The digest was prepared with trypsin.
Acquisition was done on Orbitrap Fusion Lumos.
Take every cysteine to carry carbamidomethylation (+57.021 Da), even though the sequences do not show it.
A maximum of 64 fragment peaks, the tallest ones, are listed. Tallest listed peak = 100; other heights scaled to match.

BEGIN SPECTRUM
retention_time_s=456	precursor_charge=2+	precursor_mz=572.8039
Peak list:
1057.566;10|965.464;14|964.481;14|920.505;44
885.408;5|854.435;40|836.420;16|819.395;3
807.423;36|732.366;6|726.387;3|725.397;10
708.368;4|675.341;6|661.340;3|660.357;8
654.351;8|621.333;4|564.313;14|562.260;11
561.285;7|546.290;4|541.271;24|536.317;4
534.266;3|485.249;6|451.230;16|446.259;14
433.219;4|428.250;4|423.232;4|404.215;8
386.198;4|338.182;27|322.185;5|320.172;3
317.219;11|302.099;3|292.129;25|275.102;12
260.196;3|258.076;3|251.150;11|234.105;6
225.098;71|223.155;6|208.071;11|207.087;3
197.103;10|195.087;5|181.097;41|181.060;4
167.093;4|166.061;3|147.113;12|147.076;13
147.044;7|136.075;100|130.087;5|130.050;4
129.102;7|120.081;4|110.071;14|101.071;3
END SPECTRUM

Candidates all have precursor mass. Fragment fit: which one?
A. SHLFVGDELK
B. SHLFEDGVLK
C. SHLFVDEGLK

SHLFVDEGLK, option C.

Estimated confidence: 99%
Marked peaks:
110.07 imm. H
120.08 imm. F
129.10 y1-H2O
130.09 y1-NH3
147.11 y1
197.10 a2
207.09 b2-H2O
225.10 b2
260.20 y2
302.10 int. DEG
317.22 y3
320.17 b3-H2O
338.18 b3
404.22 y7(2+)
428.25 y4-H2O
446.26 y4
485.25 b4
561.29 y5
660.36 y6
807.42 y7
885.41 b8
920.51 y8
1057.57 y9